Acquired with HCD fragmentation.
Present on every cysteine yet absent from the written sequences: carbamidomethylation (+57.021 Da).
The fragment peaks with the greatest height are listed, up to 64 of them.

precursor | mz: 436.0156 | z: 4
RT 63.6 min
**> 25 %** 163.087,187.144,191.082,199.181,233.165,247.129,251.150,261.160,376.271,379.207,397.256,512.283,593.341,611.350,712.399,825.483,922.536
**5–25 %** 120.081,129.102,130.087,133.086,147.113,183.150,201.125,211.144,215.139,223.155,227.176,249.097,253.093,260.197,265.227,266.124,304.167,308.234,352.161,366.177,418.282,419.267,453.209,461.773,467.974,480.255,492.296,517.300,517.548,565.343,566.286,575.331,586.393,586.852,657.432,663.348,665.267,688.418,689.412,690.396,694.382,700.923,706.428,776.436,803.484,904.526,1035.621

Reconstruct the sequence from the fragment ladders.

The precursor sits at m/z 436.0156 with charge 4+, so the neutral mass is 1740.033 Da.

Series: y; read from: C-terminus; start: water plus a proton (19.018):
y1 147.113: +128.095 = K
y2 260.197: +113.084 = L/I
y3 397.256: +137.059 = H
y4 512.283: +115.027 = D
y5 611.350: +99.067 = V
y6 712.399: +101.049 = T
y7 825.483: +113.084 = L/I
y8 922.536: +97.053 = P
y9 1035.621: +113.085 = L/I
Whole peptide (MH+) minus the last y ion: 705.42 = a stretch of undetermined residues

Stepping through the b ions from the N-terminus, beginning from a proton (1.007):
b2 227.176: +226.169 = perhaps L/I + L/I
b? 706.428: +479.252 = a stretch of undetermined residues

These singly charged ions give only part of the sequence: [226.169][479.252]LPLTVDHLK. Any L could be I.

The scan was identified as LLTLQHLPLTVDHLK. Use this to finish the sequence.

The gap of 226.169 is LL, calculated 226.168.
The gap of 479.252 is TLQH, calculated 479.249.
The peptide's calculated mass is 1740.030 Da.

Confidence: 0.99
Annotated peaks:
147.113 y1
260.197 y2
397.256 y3
512.283 y4
611.350 y5
712.399 y6
825.483 y7
922.536 y8
461.773 y8++
1035.621 y9
227.176 b2
706.428 b6
129.102 y1-H2O
130.087 y1-NH3
593.341 y5-H2O
694.382 y6-H2O
904.526 y8-H2O
688.418 b6-H2O
199.181 a2
352.161 VDH internal
366.177 DHL internal
379.207 LQH internal
453.209 TVDH internal
480.255 TLQH internal
492.296 LQHL internal
663.348 PLTVDH internal